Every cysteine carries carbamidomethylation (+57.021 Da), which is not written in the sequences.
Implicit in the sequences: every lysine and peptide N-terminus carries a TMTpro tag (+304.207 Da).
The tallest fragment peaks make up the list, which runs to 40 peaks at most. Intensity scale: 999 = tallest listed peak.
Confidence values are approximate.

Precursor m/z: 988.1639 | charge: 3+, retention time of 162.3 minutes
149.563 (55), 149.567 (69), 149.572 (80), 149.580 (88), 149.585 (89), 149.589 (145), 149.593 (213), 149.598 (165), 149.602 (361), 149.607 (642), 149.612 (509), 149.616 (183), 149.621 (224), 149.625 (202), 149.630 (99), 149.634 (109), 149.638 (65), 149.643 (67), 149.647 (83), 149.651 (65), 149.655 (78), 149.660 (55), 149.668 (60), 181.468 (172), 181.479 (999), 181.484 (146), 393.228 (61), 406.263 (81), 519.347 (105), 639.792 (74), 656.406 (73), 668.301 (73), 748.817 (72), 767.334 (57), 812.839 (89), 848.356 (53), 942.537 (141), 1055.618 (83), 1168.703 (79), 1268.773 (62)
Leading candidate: TLHEW(diox)CDGCEAVLLGIEQQVLR
Estimated probability: 40%
Precursor neutral mass: 2961.470 Da
Assigned peaks: b4^2 = 393.23; b1 = 406.26; b2 = 519.35; b7^2 = 639.79; b3 = 656.41; b8^2 = 668.30; b10^2 = 812.84; b11^2 = 848.36; y8 = 942.54; y9 = 1055.62; y10 = 1168.70

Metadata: Species in the dataset: Homo sapiens and Mus musculus. Sample details: run type: fraction series; material: hippocampus; tmt channels: wild type and Crbn knockout mice (4 each); fraction: 10. Digest: trypsin. Acquisition: HCD on Orbitrap Eclipse.